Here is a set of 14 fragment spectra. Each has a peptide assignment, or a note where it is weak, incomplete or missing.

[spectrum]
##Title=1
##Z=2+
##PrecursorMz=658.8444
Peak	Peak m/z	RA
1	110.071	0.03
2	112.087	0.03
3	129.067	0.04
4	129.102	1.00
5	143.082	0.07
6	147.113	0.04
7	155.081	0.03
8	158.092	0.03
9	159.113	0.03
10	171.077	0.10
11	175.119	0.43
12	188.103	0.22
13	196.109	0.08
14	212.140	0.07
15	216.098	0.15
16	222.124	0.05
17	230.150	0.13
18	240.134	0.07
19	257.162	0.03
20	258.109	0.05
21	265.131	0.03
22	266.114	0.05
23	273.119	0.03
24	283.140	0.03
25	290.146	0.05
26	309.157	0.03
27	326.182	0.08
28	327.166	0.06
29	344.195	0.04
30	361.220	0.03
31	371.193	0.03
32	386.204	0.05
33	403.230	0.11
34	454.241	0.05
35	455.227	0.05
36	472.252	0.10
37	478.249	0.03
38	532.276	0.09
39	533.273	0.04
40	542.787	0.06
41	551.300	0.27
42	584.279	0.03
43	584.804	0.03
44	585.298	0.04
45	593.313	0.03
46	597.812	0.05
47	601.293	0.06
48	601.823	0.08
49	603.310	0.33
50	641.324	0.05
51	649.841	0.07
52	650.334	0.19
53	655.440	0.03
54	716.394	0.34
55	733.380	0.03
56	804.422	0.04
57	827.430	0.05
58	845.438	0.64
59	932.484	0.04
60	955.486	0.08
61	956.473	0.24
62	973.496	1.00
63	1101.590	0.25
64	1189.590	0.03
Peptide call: NTKQEIAEIN[Deamidated]R
Confidence in the match: almost certain
Backbone bonds with an ion: 10 of 10
Peak labels: 112.09: R-NH3 immonium | 158.09: y1-NH3 | 175.12: y1 | 188.10: a2 | 212.14: int(TK-H2O) | 216.10: b2 | 230.15: int(TK) | 257.16: int(KQ) | 258.11: int(QE) | 273.12: y2-NH3 | 290.15: y2 | 326.18: b3-H2O | 327.17: b3-NH3 | 344.20: b3 | 371.19: int(QEI) | 386.20: y3-NH3 | 403.23: y3 | 454.24: b4-H2O | 455.23: b4-NH3 | 472.25: b4 | 478.25: y8-H2O 2+ | 532.28: y4 | 542.79: y9-NH3 2+ | 551.30: y9 2+ | 585.30: y5-H2O | 593.31: y10-NH3 2+ | 601.29: b5 | 601.82: y10 2+ | 603.31: y5 | 649.84: parent-H2O 2+ | 650.33: parent-NH3 2+ | 716.39: y6 | 827.43: y7-H2O | 845.44: y7 | 955.49: y8-H2O | 956.47: y8-NH3 | 973.50: y8 | 1101.59: y9

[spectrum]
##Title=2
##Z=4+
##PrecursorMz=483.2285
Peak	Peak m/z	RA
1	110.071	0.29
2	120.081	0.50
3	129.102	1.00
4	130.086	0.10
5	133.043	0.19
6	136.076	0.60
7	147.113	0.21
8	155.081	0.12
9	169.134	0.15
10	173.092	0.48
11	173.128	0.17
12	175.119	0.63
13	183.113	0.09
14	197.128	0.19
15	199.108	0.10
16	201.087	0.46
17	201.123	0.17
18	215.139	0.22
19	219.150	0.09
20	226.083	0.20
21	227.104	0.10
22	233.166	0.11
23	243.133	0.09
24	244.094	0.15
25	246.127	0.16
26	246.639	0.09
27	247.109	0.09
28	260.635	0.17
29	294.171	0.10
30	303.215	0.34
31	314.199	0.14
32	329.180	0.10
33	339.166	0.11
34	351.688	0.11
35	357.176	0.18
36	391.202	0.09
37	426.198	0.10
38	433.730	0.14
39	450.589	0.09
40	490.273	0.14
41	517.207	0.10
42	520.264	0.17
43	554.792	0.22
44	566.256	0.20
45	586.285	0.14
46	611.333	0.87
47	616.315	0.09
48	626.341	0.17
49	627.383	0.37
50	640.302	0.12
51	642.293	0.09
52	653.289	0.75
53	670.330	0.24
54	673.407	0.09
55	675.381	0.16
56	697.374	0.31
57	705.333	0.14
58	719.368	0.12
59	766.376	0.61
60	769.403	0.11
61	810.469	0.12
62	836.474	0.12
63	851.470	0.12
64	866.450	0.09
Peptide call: [Acetyl]-NSLC[Carbamidomethyl]IENSC[Carbamidomethyl]IAAHDKR
Confidence in the match: highly likely
Backbone bonds with an ion: 9 of 15
Peak labels: 110.07: H immonium | 133.04: C(cam) immonium | 175.12: y1 | 226.08: b2-H2O | 244.09: b2 | 303.22: y2 | 329.18: a3 | 339.17: b3-H2O | 357.18: b3 | 517.21: b4 | 520.26: y9-H2O 2+ | 586.29: y10 2+ | 626.34: y5 | 642.29: y11-NH3 2+ | 697.37: y6 | 810.47: y7

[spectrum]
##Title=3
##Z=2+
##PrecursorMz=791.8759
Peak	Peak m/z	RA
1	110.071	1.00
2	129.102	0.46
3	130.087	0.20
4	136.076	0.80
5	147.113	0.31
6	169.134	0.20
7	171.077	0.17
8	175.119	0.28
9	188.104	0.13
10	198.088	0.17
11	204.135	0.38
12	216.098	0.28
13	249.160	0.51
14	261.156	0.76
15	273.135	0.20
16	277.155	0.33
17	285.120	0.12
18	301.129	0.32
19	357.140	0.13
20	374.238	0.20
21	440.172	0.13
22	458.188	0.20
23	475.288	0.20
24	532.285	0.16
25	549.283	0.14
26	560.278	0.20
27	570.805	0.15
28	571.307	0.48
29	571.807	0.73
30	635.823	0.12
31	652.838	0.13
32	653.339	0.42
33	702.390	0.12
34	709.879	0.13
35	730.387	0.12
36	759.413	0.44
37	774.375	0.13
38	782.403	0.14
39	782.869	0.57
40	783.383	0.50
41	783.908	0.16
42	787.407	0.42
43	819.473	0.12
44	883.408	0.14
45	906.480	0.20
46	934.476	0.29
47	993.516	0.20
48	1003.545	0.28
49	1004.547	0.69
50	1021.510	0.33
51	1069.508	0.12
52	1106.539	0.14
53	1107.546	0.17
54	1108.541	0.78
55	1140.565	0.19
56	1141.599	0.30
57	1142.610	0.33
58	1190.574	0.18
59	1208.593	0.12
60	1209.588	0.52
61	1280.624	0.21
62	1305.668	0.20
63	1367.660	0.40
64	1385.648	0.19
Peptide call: QSSATSS[Formyl]FGGLGGGSVR
Confidence in the match: less likely
Other contenders: QSSATS[Formyl]SFGGLGGGSVR (less likely); QSSATSSFGGLGGGS[Formyl]VR (less likely)
Same sequence; the site is what is uncertain.
Peak labels (best match): 175.12: y1 | 188.10: a2 | 198.09: b2-H2O | 216.10: b2 | 285.12: b3-H2O | 357.14: b4-NH3 | 458.19: b5-NH3 | 532.29: y6 | 702.39: y8 | 759.41: y9 | 782.87: parent-H2O 2+ | 906.48: y10 | 1021.51: y11 | 1108.54: y12 | 1209.59: y13 | 1280.62: y14 | 1367.66: y15

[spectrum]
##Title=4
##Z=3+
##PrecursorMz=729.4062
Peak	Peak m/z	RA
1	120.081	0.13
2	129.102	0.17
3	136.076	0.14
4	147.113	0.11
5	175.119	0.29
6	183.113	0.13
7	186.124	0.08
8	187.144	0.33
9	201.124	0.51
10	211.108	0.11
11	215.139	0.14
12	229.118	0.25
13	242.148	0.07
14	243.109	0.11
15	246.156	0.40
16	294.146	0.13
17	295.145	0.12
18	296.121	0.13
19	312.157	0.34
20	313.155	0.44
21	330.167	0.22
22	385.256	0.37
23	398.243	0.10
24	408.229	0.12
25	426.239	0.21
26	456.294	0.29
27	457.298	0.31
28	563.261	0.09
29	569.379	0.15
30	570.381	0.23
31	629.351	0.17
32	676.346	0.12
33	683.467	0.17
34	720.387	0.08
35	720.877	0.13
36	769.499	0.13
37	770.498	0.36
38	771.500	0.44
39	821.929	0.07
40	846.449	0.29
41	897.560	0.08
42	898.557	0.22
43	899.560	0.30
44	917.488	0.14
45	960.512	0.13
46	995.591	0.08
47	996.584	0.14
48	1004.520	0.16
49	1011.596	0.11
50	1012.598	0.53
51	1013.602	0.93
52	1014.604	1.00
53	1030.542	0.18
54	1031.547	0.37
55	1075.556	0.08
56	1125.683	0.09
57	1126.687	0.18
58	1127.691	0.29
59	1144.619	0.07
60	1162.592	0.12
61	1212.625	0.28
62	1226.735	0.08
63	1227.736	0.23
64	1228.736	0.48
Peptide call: LVK[Carbamidomethyl]SQLQGLSASAGLLEQMR
Confidence in the match: less likely
Other contenders: [Carbamidomethyl]-LVKSQLQGLSASAGLLEQMR (less likely)
Same sequence; the site is what is uncertain.
Peak labels (best match): 175.12: y1 | 330.17: y5-NH3 2+ | 563.26: y4 | 676.35: y5 | 846.45: y7 | 917.49: y8 | 1004.52: y9 | 1075.56: y10 | 1162.59: y11

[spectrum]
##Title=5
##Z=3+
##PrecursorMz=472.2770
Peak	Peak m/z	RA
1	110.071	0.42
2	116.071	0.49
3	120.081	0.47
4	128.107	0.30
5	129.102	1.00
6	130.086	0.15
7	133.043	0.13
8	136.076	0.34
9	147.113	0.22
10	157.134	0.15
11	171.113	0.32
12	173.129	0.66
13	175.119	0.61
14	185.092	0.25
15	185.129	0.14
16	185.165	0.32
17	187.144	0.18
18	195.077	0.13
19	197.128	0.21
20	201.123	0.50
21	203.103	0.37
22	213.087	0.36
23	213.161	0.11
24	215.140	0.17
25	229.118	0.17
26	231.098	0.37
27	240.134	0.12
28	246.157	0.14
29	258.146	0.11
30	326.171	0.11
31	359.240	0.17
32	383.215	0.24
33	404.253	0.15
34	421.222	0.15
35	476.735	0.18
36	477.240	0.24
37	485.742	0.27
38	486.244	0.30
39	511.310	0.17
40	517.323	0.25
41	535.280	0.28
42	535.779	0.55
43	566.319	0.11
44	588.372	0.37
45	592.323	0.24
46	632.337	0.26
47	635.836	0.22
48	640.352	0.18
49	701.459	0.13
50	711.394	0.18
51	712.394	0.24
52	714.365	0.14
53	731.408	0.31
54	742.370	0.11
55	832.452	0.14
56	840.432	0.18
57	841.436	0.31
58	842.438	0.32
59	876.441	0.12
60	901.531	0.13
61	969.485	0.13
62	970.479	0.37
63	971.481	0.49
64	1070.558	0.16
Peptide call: [Acetyl]-LKTEAEIALKEK
Confidence in the match: less likely
Peak labels: 128.11: a1 | 129.10: y1-H2O | 130.09: y1-NH3 | 147.11: y1 | 258.15: y2-H2O | 404.25: y3 | 566.32: y10 2+ | 588.37: y5 | 701.46: y6 | 714.37: b6 | 901.53: y8

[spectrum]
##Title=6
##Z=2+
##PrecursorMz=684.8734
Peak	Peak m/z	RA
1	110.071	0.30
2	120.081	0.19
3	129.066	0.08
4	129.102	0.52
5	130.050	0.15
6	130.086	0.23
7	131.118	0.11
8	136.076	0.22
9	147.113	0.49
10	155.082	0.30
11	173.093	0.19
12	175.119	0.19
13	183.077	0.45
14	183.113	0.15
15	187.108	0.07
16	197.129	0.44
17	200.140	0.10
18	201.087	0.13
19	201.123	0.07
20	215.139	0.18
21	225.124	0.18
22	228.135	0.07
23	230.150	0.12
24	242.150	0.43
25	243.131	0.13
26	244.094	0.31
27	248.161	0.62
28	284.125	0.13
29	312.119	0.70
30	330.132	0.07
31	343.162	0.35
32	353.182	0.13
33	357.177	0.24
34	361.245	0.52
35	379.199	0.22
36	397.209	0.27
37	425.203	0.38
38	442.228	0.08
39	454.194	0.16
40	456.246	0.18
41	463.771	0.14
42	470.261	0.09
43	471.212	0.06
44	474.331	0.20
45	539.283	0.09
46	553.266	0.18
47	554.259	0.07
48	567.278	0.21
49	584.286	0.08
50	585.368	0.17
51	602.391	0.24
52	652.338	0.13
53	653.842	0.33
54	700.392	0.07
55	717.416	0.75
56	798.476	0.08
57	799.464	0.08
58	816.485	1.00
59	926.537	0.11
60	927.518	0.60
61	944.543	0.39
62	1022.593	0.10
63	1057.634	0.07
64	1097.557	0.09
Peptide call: EAE[Dehydrated]LQVDQILTK
Confidence in the match: highly likely
Backbone bonds with an ion: 10 of 11
Peak labels: 129.10: y1-H2O | 130.09: y1-NH3 | 147.11: y1 | 173.09: a2 | 183.08: b2-H2O | 197.13: int(E[Dehydrated]L-CO) | 200.14: int(QV-CO) | 201.09: b2 | 215.14: int(LT) | 225.12: int(E[Dehydrated]L) | 228.14: int(QV) | 230.15: y2-H2O | 242.15: int(LQ) | 244.09: int(DQ) | 248.16: y2 | 284.13: a3 | 312.12: b3 | 343.16: int(QVD) | 353.18: int(E[Dehydrated]LQ) | 357.18: int(DQI) | 361.25: y3 | 397.21: a4 | 425.20: b4 | 456.25: int(LQVD) | 463.77: y8-H2O 2+ | 470.26: int(DQIL) | 474.33: y4 | 553.27: b5 | 585.37: y5-NH3 | 602.39: y5 | 652.34: b6 | 700.39: y6-NH3 | 717.42: y6 | 798.48: y7-H2O | 799.46: y7-NH3 | 816.49: y7 | 926.54: y8-H2O | 927.52: y8-NH3 | 944.54: y8 | 1057.63: y9

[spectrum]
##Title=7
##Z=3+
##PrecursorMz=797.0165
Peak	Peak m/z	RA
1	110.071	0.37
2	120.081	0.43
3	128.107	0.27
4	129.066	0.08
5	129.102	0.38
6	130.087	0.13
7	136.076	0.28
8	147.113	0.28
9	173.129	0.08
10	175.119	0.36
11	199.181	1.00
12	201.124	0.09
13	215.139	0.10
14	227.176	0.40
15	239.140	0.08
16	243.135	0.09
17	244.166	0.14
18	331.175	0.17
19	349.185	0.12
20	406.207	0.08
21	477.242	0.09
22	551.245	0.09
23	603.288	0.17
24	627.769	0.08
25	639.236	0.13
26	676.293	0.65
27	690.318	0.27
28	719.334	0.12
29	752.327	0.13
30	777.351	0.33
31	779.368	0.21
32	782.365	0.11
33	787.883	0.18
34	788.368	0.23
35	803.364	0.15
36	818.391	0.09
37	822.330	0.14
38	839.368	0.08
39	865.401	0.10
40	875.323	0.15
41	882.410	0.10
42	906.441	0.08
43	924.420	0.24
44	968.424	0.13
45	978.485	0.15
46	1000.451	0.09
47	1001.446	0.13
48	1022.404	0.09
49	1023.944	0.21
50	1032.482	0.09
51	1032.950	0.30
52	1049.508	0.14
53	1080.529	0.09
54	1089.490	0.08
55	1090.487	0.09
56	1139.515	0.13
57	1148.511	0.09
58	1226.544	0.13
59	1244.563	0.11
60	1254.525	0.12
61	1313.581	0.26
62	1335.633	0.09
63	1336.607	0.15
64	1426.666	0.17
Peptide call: LLEGEDAHLSSSQFSSGS[Phospho]QSSR
Confidence in the match: more likely than not
Other contenders: LLEGEDAHLSSSQFSS[Phospho]GSQSSR (less likely)
Same sequence; the site is what is uncertain.
Peak labels (best match): 110.07: H immonium | 120.08: F immonium | 173.13: int(LS-CO) | 175.12: y1 | 199.18: a2 | 201.12: int(LS) | 215.14: int(LE-CO) | 227.18: b2 | 243.14: int(LE) | 331.18: y3-H2O | 349.19: y3 | 477.24: y4 | 603.29: y6-H3PO4 | 690.32: y7-H3PO4 | 777.35: y8-H3PO4 | 782.37: y15-H3PO4 2+ | 822.33: y15-H2O 2+ | 865.40: b8 | 875.32: y8 | 924.42: y9-H3PO4 | 968.42: y19-H3PO4 2+ | 978.49: b9 | 1022.40: y9 | 1032.95: y20-H3PO4 2+ | 1089.49: y21-H3PO4 2+ | 1139.52: y11-H3PO4 | 1226.54: y12-H3PO4 | 1313.58: y13-H3PO4 | 1426.67: y14-H3PO4

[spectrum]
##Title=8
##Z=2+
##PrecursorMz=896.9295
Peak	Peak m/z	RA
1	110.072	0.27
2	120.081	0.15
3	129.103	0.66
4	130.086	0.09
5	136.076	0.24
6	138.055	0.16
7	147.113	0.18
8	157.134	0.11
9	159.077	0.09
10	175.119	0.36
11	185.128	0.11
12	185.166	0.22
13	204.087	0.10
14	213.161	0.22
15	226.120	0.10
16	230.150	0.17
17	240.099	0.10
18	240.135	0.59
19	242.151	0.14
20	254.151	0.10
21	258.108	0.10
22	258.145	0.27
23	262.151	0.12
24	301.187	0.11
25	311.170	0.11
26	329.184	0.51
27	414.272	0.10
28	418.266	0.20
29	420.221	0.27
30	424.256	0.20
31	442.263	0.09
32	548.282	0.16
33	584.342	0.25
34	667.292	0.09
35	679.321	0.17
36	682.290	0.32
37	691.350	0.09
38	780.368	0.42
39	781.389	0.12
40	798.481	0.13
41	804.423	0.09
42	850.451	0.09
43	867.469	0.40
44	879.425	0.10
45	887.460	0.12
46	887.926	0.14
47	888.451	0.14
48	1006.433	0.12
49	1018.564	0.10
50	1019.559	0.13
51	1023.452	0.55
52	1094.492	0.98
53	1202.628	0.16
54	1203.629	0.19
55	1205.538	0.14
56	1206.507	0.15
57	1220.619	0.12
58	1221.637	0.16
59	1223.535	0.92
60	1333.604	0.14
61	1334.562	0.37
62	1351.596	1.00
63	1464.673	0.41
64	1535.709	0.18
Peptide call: GTVALQEAQDTMQGTSR
Confidence in the match: almost certain
Backbone bonds with an ion: 13 of 16
Peak labels: 157.13: int(AL-CO) | 159.08: b2 | 175.12: y1 | 185.13: int(AL) | 230.15: a3 | 240.10: int(QE-H2O) | 240.14: b3-H2O | 242.15: int(LQ) | 258.11: int(QE) | 258.15: b3 | 262.15: y2 | 301.19: a4 | 311.17: b4-H2O | 329.18: b4 | 414.27: a5 | 420.22: y4 | 424.26: b5-H2O | 442.26: b5 | 548.28: y5 | 667.29: y12-H2O 2+ | 679.32: y6 | 780.37: y7 | 887.93: parent-H2O 2+ | 1006.43: y9-NH3 | 1023.45: y9 | 1094.49: y10 | 1206.51: y11-NH3 | 1223.54: y11 | 1334.56: y12-NH3 | 1351.60: y12 | 1464.67: y13 | 1535.71: y14

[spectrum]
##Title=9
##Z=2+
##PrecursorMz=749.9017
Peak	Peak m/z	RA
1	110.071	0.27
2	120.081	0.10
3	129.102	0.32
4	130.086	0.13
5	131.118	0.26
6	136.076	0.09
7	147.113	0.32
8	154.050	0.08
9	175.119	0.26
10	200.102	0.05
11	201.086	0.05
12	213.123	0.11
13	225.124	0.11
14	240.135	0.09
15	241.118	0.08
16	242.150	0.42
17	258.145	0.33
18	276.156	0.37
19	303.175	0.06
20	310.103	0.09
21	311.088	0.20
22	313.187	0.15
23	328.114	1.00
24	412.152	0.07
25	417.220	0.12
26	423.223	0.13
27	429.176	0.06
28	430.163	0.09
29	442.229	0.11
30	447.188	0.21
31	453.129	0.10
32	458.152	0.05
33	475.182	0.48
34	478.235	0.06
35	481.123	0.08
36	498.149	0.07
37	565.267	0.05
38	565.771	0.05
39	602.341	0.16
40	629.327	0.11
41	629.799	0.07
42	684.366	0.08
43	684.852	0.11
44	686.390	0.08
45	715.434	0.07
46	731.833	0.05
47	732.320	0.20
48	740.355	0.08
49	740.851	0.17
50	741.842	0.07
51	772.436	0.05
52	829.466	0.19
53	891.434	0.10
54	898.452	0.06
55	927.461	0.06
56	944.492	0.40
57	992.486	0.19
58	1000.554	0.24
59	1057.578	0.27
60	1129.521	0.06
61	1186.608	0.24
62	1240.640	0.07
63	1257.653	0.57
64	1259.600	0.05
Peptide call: LQAEIDNIK[Carbamidomethyl]NQR
Confidence in the match: more likely than not
Peak labels: 175.12: y1 | 225.12: b2-NH3 | 242.15: b2 | 303.18: y2 | 313.19: b3 | 417.22: y3 | 442.23: b4 | 602.34: y4 | 629.33: y10 2+ | 684.85: y11-NH3 2+ | 829.47: y6 | 927.46: y7-NH3 | 944.49: y7 | 1057.58: y8 | 1186.61: y9 | 1240.64: y10-NH3 | 1257.65: y10

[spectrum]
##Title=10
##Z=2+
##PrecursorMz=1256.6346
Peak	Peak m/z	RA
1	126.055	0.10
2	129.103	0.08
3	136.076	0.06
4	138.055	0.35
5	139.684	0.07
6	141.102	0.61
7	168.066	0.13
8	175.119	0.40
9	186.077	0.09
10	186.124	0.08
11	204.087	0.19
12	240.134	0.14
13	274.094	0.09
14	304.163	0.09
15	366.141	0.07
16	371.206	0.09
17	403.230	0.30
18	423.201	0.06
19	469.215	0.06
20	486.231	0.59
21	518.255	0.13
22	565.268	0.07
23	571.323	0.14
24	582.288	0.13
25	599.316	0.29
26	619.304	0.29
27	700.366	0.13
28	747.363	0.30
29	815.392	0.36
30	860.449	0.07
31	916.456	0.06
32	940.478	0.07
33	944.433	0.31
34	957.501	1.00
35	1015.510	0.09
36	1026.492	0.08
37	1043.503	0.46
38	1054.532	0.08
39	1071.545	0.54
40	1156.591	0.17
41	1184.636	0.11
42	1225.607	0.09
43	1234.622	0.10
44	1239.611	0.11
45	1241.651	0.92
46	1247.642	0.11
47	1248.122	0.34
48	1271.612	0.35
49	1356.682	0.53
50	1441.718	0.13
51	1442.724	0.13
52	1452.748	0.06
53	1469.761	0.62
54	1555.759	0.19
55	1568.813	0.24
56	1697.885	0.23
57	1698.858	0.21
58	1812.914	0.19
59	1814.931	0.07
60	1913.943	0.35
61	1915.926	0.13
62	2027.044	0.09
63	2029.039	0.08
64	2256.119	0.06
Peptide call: [Carbamidomethyl]-KANDITDEVLDGLNPIQTDVER
Confidence in the match: more likely than not
Other contenders: K[Carbamidomethyl]ANDITDEVLDGLNPIQTDVER (less likely)
Same sequence; the site is what is uncertain.
Peak labels (best match): 175.12: y1 | 186.12: b1 | 240.13: b2-NH3 | 304.16: y2 | 371.21: b3 | 403.23: y3 | 486.23: b4 | 518.26: y4 | 571.32: a5 | 582.29: b5-NH3 | 599.32: b5 | 619.30: y5 | 700.37: b6 | 747.36: y6 | 815.39: b7 | 860.45: y7 | 940.48: y8-NH3 | 944.43: b8 | 957.50: y8 | 1015.51: a9 | 1043.50: b9 | 1054.53: y9-NH3 | 1071.55: y9 | 1156.59: b10 | 1184.64: y10 | 1241.65: y11 | 1247.64: parent-H2O 2+ | 1248.12: parent-NH3 2+ | 1271.61: b11 | 1356.68: y12 | 1441.72: b13 | 1442.72: b13 13C | 1452.75: y13-NH3 | 1469.76: y13 | 1555.76: b14 | 1568.81: y14 | 1697.89: y15 | 1812.91: y16 | 1913.94: y17 | 2027.04: y18 | 2256.12: y20

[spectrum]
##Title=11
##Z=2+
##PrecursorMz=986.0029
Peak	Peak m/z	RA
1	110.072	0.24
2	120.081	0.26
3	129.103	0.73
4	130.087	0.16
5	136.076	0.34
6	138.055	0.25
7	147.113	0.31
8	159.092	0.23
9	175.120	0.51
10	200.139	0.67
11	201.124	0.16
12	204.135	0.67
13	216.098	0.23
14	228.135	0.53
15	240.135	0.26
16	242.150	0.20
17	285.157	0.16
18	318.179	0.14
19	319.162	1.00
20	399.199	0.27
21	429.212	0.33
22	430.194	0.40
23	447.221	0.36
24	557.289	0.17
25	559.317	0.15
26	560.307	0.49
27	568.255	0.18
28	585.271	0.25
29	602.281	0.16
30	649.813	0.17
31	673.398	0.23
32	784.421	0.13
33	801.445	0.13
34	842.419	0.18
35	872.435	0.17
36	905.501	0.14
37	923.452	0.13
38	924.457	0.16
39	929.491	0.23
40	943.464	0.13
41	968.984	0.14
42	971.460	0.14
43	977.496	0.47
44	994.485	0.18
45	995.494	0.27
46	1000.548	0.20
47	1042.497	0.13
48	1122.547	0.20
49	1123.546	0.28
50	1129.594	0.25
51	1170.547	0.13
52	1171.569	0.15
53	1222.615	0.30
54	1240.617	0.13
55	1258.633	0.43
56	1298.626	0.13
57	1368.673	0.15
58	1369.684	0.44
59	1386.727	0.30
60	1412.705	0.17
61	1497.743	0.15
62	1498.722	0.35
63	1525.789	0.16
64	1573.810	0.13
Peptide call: NLGNWKEEAQQLLQN[Deamidated]GK
Confidence in the match: almost certain
Backbone bonds with an ion: 15 of 16
Peak labels: 129.10: y1-H2O | 130.09: y1-NH3 | 147.11: y1 | 159.09: W immonium | 200.14: a2 | 204.14: y2 | 228.14: b2 | 242.15: int(QL) | 285.16: b3 | 319.16: y3 | 399.20: b4 | 429.21: y4-H2O | 430.19: y4-NH3 | 447.22: y4 | 557.29: a5 | 560.31: y5 | 568.26: b5-NH3 | 585.27: b5 | 649.81: b11 2+ | 673.40: y6 | 784.42: y7-NH3 | 801.45: y7 | 842.42: b7 | 872.44: y15 2+ | 943.46: a8 | 971.46: b8 | 977.50: parent-NH3 2+ | 1000.55: y9 | 1042.50: b9 | 1129.59: y10 | 1170.55: b10 | 1240.62: y11-H2O | 1258.63: y11 | 1298.63: b11 | 1369.68: y12-NH3 | 1386.73: y12

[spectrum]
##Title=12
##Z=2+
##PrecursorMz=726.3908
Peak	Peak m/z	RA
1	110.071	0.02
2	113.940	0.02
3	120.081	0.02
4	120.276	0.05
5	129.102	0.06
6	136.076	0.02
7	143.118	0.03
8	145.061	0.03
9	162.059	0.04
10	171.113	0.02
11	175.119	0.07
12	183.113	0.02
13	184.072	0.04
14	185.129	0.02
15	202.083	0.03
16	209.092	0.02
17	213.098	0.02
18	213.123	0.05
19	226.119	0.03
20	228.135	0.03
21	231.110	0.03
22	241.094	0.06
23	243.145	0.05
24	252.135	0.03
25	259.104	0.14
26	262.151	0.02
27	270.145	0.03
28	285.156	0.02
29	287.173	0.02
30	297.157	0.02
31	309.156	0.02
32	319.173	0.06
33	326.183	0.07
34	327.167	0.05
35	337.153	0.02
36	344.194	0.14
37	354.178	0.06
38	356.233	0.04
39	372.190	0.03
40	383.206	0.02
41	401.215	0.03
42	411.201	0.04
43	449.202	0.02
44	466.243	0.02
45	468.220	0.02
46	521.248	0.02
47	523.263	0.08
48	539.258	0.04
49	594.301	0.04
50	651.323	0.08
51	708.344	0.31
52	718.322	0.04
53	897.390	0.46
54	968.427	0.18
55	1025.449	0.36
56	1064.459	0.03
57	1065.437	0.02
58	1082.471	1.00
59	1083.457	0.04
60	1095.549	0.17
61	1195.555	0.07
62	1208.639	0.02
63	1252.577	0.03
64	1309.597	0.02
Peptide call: not identified

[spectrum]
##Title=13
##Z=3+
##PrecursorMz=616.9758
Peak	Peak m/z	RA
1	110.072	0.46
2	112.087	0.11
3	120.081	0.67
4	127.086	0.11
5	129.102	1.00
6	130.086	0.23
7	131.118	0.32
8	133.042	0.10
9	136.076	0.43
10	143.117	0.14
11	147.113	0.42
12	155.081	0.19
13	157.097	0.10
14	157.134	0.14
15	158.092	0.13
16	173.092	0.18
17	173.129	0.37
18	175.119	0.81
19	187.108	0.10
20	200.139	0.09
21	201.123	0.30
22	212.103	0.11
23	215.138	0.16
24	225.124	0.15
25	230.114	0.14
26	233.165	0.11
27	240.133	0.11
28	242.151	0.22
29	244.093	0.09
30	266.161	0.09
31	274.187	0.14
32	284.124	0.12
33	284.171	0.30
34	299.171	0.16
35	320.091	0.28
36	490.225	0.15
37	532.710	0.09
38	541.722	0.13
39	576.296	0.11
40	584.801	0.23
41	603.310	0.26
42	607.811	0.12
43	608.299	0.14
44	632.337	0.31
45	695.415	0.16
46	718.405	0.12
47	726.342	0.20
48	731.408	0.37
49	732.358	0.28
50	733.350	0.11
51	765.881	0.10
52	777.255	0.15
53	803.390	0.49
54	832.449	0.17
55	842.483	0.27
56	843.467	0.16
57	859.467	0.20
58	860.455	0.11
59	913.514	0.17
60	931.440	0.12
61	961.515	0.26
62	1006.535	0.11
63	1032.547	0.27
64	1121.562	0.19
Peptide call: LQGVSDQS[Formyl]FQVEEAKR
Confidence in the match: highly likely
Backbone bonds with an ion: 9 of 15
Peak labels: 112.09: R-NH3 immonium | 120.08: F immonium | 158.09: y1-NH3 | 175.12: y1 | 225.12: b2-NH3 | 242.15: b2 | 299.17: b3 | 632.34: y5 | 726.34: y12 2+ | 731.41: y6 | 859.47: y7 | 1006.54: y8 | 1121.56: y9

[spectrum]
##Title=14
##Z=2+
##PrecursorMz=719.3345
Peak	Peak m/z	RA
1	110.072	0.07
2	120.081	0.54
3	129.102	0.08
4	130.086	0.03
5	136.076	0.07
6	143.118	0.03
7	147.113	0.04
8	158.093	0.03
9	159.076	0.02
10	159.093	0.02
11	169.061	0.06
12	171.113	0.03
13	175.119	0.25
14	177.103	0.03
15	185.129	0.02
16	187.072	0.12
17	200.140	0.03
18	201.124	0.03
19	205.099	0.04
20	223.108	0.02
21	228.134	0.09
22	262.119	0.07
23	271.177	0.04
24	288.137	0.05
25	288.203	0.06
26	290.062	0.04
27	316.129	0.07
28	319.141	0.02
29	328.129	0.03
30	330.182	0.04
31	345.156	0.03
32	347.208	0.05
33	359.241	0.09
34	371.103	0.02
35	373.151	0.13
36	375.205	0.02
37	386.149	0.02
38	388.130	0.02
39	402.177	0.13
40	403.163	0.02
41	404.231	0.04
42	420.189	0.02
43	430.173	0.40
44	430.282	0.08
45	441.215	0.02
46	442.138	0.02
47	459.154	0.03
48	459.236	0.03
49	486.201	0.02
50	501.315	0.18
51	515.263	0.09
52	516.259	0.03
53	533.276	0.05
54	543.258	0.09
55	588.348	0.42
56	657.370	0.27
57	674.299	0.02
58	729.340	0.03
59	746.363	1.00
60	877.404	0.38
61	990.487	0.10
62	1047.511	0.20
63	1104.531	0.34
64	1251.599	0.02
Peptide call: EGFGGLM[Oxidation]C[Carbamidomethyl]S[Dehydrated]AAAIR
Confidence in the match: highly likely
Backbone bonds with an ion: 10 of 13
Peak labels: 120.08: F immonium | 143.12: int(GL-CO) | 158.09: y1-NH3 | 159.08: a2 | 169.06: b2-H2O | 171.11: int(GL) | 175.12: y1 | 177.10: int(GF-CO) | 185.13: int(AI) | 187.07: b2 | 205.10: int(GF) | 228.13: int(GGL) | 262.12: int(GFG) | 271.18: y2-NH3 | 288.20: y2 | 316.13: b3-H2O | 319.14: int(GFGG) | 359.24: y3 | 373.15: b4-H2O | 375.21: int(FGGL) | 430.17: b5-H2O | 430.28: y4 | 501.32: y5 | 543.26: b6-H2O | 877.40: y8 | 990.49: y9 | 1047.51: y10 | 1104.53: y11 | 1251.60: y12

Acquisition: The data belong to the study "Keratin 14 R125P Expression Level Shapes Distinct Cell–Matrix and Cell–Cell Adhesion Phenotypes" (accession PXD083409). The origin of the sample is Homo sapiens. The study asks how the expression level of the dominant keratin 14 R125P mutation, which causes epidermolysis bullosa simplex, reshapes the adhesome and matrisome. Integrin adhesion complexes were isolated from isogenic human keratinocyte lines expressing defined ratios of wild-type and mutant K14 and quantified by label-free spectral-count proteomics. Peptides were generated by digestion with trypsin. Recorded on Q Exactive HF.